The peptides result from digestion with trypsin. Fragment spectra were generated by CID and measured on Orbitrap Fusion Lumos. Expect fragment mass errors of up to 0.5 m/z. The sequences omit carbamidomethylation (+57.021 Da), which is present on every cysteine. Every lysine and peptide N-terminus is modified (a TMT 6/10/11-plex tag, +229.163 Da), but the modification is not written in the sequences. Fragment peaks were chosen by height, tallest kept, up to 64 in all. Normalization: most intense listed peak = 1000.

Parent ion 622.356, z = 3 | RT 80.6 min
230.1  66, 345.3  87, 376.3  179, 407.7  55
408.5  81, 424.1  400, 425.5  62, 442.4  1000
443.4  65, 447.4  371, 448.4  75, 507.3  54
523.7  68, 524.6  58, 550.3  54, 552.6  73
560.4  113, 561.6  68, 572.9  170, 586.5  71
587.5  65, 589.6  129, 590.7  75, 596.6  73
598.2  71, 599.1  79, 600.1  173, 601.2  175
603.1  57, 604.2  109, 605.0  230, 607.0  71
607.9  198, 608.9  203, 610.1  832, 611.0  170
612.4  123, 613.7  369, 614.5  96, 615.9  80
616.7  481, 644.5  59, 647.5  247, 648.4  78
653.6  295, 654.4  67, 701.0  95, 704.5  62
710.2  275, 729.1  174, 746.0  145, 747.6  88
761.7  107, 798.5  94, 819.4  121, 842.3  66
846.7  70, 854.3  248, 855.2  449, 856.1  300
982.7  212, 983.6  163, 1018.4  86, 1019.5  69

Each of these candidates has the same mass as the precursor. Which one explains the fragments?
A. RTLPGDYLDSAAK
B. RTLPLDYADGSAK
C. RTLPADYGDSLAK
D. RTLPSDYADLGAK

C = RTLPADYGDSLAK. Per candidate, the matched b and y ions number 6 for A, 4 for B, 13 for C and 4 for D.

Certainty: high, 99%
What each peak is:
  376.3 y1
  447.4 y2
  560.4 y3
  647.5 y4
  819.4 y6
  982.7 y7
  442.4 b6^2
  552.6 b8^2
  610.1 b9^2
  653.6 b10^2
  710.2 b11^2
  644.5 b10-H2O^2
  701.0 b11-H2O^2
  616.7 parent-H2O^3
  448.4 y2+i
  648.4 y4+i
  983.6 y7+i